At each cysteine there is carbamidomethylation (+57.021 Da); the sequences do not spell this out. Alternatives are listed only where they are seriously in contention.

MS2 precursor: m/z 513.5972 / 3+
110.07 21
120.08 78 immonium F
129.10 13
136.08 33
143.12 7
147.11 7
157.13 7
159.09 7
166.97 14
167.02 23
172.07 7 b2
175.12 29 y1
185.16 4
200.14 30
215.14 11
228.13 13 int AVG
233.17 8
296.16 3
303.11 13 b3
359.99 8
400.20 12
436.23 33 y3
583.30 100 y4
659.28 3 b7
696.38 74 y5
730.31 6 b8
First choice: NGMAVGEAILFFNR [high]
Mods: none; Formula: C69H107N19O19S; Error: -0.9 ppm; Intensity explained: 63%; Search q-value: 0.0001; Protein match: L-threonine aldolase (ltaE, Q88R13); Protein positions: 208-221

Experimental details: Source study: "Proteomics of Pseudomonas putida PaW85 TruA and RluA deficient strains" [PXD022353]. The sample was taken from Pseudomonas putida KT2440. Recorded for this sample: strain: PaW85 (KT2440 isogenic); material: whole cells; genotype: rluA deletion; medium: M9 glucose + casamino acids; time: mid-log phase. The proteins underwent trypsin digestion. Spectrometer: LTQ Orbitrap XL.